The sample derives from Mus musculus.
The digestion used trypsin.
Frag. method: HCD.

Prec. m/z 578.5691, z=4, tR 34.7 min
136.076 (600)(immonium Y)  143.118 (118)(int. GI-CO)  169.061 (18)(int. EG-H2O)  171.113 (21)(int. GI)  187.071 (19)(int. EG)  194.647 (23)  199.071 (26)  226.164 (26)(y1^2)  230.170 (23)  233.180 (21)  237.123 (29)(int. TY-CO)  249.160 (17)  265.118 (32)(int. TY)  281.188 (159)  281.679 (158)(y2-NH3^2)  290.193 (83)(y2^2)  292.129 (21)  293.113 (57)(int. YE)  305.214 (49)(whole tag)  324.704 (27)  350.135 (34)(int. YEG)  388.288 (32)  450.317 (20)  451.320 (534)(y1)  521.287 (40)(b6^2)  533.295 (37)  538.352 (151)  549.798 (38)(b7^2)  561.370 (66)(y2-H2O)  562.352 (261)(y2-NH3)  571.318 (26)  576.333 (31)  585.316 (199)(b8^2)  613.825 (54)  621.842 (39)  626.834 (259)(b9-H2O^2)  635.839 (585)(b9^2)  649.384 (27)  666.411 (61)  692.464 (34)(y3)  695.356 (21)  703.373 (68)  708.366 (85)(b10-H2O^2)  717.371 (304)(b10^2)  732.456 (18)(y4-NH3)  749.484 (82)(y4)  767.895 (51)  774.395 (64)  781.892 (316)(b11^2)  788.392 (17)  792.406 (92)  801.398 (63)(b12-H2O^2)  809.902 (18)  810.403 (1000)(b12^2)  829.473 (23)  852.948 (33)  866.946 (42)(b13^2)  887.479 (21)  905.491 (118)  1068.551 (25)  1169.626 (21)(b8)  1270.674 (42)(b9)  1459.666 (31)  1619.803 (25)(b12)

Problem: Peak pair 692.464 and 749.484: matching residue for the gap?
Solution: A difference of 57.020 is observed; it matches glycine (G), residue mass 57.021.

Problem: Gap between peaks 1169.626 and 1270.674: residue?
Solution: Delta = 101.048; match: threonine (T) (residue mass 101.048).

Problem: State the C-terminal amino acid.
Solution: K = lysine.

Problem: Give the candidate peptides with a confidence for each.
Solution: {"(tmtpro)-RPQPEEGATYEGIQK(tmtpro)": "99%"}